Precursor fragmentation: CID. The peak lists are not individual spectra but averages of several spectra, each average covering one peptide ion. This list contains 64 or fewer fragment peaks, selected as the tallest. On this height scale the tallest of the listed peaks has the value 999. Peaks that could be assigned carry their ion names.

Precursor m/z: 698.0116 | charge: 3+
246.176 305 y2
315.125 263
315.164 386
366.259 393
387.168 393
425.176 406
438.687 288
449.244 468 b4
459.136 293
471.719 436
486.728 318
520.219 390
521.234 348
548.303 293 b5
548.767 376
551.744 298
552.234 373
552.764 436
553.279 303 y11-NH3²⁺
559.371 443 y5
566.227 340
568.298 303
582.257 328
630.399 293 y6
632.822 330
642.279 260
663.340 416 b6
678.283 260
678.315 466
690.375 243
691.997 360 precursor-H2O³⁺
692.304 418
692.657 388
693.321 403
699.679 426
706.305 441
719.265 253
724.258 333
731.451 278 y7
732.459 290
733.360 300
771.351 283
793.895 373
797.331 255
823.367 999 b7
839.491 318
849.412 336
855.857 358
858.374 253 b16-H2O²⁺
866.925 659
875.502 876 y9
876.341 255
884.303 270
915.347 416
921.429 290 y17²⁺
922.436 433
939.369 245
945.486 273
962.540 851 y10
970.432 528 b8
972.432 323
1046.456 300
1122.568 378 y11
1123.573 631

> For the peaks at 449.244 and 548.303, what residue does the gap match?
It works out to 99.059, which fits valine (V) (residue mass 99.068).

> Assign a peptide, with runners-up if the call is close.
{"LHPTVDC[Carbamidomethyl]FC[Carbamidomethyl]SGSTAVTLVK": 0.99}

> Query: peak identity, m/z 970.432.
m/z 970.432 is identified as b8, representing the first 8 residues (LHPTVDCF), charge 1+.